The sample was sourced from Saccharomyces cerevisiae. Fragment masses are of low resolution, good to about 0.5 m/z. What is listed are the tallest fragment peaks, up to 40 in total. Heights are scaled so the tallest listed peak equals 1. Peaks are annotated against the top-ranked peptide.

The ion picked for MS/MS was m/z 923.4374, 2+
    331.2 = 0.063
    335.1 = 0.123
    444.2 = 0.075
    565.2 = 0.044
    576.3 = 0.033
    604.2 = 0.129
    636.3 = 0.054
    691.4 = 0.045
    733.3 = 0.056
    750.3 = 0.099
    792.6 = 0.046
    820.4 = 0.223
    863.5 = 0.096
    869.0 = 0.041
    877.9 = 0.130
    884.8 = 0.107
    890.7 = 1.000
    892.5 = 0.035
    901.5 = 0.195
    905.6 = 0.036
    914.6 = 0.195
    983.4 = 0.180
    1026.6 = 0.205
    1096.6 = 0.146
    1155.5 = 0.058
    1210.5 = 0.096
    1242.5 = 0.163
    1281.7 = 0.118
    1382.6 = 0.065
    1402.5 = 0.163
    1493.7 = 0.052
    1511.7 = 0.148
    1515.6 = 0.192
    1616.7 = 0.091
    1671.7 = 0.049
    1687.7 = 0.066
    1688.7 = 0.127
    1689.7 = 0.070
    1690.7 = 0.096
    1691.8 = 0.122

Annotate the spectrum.
335.1: y2 +C[+57.0215]R; 565.2: y4 +TE; 636.3: y5 +A; 750.3: y6 +N; 863.5: y7 +L; 1026.6: y8 +Y; 1155.5: y9 +E; 1242.5: y10 +S; 1402.5: y11 +C[+57.0215]; 1515.6: y12 +L; 331.2: b1 +[+229.1629]-T; 444.2: b2 +L; 604.2: b3 +C[+57.0215]; 691.4: b4 +S; 820.4: b5 +E; 983.4: b6 +Y; 1096.6: b7 +L; 1210.5: b8 +N; 1281.7: b9 +A; 1382.6: b10 +T; 1511.7: b11 +E; 1671.7: b12 +C[+57.0215]; 733.3: y6-NH3; 1493.7: b11-H2O; 576.3: a3; 914.6: parent-H2O 2+

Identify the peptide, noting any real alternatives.
[+229.1629]-TLC[+57.0215]SEYLNATEC[+57.0215]R 0.99

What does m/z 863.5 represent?
m/z 863.5 is labelled y7, which refers to the last 7 residues (LNATECR), charge 1+.

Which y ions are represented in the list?
y2, y4, y5, y6, y7, y8, y9, y10, y11 and y12.

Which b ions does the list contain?
b1, b2, b3, b4, b5, b6, b7, b8, b9, b10, b11 and b12.